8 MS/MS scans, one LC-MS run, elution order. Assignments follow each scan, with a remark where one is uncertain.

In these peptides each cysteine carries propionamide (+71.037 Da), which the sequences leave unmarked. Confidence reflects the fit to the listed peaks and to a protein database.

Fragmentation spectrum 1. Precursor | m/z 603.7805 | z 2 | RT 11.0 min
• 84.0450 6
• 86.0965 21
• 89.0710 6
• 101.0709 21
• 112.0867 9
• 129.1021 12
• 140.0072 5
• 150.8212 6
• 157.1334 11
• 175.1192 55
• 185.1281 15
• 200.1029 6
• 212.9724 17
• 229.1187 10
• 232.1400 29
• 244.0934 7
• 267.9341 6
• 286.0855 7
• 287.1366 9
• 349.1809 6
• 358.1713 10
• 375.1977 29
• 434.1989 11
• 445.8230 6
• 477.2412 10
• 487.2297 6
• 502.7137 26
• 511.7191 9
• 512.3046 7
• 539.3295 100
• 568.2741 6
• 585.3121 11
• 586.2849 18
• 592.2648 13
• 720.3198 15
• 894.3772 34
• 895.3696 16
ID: LAQCQDQSSR (99%)
Ions assigned: 84.05 [imm Q-NH3] | 86.10 [imm L/I] | 101.07 [imm Q] | 112.09 [imm R-NH3] | 157.13 [a2] | 175.12 [y1] | 185.13 [b2] | 349.18 [y3] | 477.24 [y4] | 487.23 [b4] | 502.71 [y8-H2O^2+] | 511.72 [y8^2+] | 592.26 [y5] | 720.32 [y6] | 894.38 [y7]

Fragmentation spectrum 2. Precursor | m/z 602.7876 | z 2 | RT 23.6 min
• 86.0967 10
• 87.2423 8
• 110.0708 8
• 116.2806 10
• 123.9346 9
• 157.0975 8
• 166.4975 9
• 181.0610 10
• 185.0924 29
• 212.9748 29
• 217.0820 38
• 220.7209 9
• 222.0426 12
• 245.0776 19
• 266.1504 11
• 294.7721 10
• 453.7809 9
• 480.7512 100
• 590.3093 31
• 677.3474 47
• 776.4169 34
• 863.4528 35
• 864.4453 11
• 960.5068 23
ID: DEPSVSPTSTGK (90%)
Ions assigned: 157.10 [int PS-CO] | 185.09 [int PS] | 217.08 [a2] | 245.08 [b2] | 480.75 [y10^2+] | 590.31 [y6] | 677.35 [y7] | 776.42 [y8] | 863.45 [y9] | 960.51 [y10]

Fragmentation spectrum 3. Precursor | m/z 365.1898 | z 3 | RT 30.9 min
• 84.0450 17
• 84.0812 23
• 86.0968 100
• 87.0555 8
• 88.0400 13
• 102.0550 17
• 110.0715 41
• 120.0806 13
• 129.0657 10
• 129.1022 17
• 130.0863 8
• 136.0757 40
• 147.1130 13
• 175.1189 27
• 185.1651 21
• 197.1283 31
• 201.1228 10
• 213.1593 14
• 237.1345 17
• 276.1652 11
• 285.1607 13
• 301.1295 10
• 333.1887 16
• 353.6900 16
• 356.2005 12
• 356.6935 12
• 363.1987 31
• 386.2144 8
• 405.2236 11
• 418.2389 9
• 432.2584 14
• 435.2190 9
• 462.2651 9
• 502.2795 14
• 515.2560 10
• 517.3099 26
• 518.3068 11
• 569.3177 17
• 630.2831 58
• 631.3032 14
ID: [Gln->pyro-Glu]-QIYHHVTGR (99%)
Ions assigned: 84.05 [a1] | 86.10 [imm L/I] | 110.07 [imm H] | 136.08 [imm Y] | 175.12 [y1] | 197.13 [a2] | 201.12 [int VT] | 285.16 [y5^2+] | 301.13 [int YH] | 333.19 [y3] | 353.69 [y6^2+] | 432.26 [y4] | 435.22 [y7^2+] | 569.32 [y5]
Another precursor seems to contribute: VHPALNVSTR (3+, m/z 365.21): 237.13 [b2] | 276.17 [y2] | 363.20 [y3] | 405.22 [b4] | 462.27 [y4] | 518.31 [b5]

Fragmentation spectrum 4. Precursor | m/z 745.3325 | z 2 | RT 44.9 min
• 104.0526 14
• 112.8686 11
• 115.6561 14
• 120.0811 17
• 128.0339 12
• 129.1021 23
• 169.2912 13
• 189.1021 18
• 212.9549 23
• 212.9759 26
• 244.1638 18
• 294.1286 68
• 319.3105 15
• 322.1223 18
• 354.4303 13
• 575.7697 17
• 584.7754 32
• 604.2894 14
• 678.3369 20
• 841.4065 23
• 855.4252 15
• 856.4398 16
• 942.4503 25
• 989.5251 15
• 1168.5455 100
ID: CFPETYTTEATR (90%)
Ions assigned: 120.08 [imm F] | 294.13 [a2] | 322.12 [b2] | 575.77 [y10-H2O^2+] | 584.78 [y10^2+] | 678.34 [y6] | 841.41 [y7] | 942.45 [y8] | 1168.55 [y10]

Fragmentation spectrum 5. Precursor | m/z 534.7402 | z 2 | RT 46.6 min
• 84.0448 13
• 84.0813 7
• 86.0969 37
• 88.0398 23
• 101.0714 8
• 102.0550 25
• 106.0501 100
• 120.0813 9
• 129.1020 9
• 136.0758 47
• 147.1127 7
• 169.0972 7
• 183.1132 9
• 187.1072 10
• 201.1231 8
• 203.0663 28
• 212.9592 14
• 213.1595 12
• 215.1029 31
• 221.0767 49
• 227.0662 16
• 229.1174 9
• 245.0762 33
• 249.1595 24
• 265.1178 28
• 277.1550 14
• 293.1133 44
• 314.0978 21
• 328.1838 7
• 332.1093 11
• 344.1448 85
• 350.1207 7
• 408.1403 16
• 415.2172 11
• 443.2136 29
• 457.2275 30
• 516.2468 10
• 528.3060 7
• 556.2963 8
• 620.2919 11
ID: VDEVLYEDS (99%)
Ions assigned: 84.04 [imm E-H2O] | 86.10 [imm L/I] | 88.04 [y1-H2O] | 102.06 [imm E] | 106.05 [y1] | 136.08 [imm Y] | 187.11 [a2] | 201.12 [int EV-CO] | 203.07 [y2-H2O] | 213.16 [int VL] | 215.10 [b2] | 221.08 [y2] | 227.07 [int DE-H2O] | 229.12 [int EV] | 245.08 [int DE] | 249.16 [int LY-CO] | 265.12 [int YE-CO] | 277.16 [int LY] | 293.11 [int YE] | 332.11 [y3-H2O] | 344.14 [b3] | 350.12 [y3] | 408.14 [int YED] | 415.22 [a4] | 443.21 [b4] | 457.23 [int DEVL] | 528.31 [a5] | 556.30 [b5]

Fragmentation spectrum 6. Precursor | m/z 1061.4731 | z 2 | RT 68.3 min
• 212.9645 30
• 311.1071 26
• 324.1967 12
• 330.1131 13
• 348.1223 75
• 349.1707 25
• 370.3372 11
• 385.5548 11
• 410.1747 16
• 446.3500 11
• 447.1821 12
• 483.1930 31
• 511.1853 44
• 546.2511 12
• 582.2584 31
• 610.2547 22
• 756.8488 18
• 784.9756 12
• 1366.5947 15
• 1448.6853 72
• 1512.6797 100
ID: AEM[Oxidation]YVPM[Oxidation]TEDIYNAISDK (60%)
Ions assigned: 311.11 [int M[Oxidation]Y] | 330.11 [b3-H2O] | 348.12 [b3] | 349.17 [y3] | 410.17 [int M[Oxidation]YV] | 483.19 [a4] | 511.19 [b4] | 582.26 [a5] | 610.25 [b5] | 756.85 [y13^2+] | 1448.69 [y13-CH4SO] | 1512.68 [y13]

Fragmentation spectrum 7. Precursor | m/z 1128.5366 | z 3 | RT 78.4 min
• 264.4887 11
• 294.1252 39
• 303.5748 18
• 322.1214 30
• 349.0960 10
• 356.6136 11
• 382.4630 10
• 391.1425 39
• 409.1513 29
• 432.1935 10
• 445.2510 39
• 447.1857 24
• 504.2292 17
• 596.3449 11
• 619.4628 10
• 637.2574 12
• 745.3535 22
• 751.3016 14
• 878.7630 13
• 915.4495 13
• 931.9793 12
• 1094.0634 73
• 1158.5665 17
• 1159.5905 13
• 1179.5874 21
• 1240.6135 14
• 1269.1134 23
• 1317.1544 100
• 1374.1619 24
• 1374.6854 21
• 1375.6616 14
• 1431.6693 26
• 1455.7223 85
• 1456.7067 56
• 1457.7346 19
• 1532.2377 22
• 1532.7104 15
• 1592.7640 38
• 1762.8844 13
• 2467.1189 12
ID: CFSIDNPGYEPEVVAVHPGGETVAVGGADGNVR (90%)
Ions assigned: 294.13 [a2] | 322.12 [b2] | 391.14 [b3-H2O] | 409.15 [b3] | 445.25 [y4] | 447.19 [int PGYE] | 504.23 [b4-H2O] | 637.26 [b5] | 745.35 [y8] | 751.30 [b6] | 915.45 [y10] | 1094.06 [y23^2+] | 1158.57 [y24^2+] | 1317.15 [y27^2+] | 1374.16 [y28^2+] | 1431.67 [y29^2+] | 1455.72 [y16] | 1592.76 [y17] | 1762.88 [y19]

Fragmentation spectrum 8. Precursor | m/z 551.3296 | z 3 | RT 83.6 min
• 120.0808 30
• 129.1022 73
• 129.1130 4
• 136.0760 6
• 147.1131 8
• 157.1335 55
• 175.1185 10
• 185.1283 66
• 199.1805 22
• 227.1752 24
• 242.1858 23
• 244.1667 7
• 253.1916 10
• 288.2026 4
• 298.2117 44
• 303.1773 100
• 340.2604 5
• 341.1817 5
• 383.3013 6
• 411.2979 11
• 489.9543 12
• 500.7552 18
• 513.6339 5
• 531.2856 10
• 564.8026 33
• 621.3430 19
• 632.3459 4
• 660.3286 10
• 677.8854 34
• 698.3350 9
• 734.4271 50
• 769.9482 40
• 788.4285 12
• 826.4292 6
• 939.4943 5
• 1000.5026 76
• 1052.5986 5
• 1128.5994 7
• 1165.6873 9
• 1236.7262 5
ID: IALLLKPDKEIDQR (99%)
Ions assigned: 129.11 [imm R] | 157.13 [a2] | 175.12 [y1] | 185.13 [b2] | 199.18 [int LL-CO] | 227.18 [int LL] | 242.19 [int LK] | 298.21 [b3] | 303.18 [y2] | 340.26 [int LLL] | 341.18 [int KPD] | 383.30 [a4] | 411.30 [b4] | 489.95 [y12^3+] | 500.76 [y8^2+] | 513.63 [y13^3+] | 531.29 [y4] | 564.80 [y9^2+] | 621.34 [y10^2+] | 660.33 [y5] | 677.89 [y11^2+] | 698.34 [int PDKEID] | 734.43 [y12^2+] | 769.95 [y13^2+] | 788.43 [y6] | 1000.50 [y8] | 1128.60 [y9]

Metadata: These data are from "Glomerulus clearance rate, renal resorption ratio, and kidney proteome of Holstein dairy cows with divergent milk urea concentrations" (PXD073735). Species sampled: Bos taurus. The sample: strain: German Holstein; material: kidney cortex and medulla; medium: total mixed ration, 15% crude protein. enzyme=trypsin. The mass spectrometer was Q Exactive HF.